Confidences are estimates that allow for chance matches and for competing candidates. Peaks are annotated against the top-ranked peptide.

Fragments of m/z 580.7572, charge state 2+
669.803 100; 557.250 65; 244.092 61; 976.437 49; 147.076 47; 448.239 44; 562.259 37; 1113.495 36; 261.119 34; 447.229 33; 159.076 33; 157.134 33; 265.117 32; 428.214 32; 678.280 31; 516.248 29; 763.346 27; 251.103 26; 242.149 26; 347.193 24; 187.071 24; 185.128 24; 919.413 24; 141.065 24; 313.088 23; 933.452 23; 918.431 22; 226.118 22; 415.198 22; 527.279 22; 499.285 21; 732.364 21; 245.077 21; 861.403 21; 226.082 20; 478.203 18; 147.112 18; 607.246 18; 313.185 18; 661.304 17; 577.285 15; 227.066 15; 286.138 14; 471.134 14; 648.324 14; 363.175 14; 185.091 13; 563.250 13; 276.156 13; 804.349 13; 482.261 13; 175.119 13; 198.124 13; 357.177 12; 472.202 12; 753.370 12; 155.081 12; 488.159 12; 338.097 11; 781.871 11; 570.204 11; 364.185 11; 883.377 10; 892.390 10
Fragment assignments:
y1	147.076
y2	261.119
b2	185.128
b3	313.185
b4	428.214
b5	527.279
y2-NH3	244.092
y4-NH3	488.159
b8-NH3	883.377
a2	157.134
a5	499.285
Top hit: ALQDVEDENQ
Confidence in the match: firm, 99%
Mods: none | Calculated mass: 1159.4993 Da | Mass error: +0.5 ppm | Explained intensity: 21% | Bond coverage: 6 of 9 | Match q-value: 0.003 | Protein's organism: Homo sapiens | Peptide ends: one end was not made by the enzyme

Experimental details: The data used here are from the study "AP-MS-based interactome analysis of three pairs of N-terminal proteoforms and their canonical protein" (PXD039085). The sample analysed here came from Homo sapiens. Recorded for this sample: strain: HEK293T; material: cells (anti-FLAG pull-down from lysate); treatment: bait PAIP1-FLAG canonical (full-length). Protease for the digest: trypsin. Acquired on Q Exactive HF with HCD.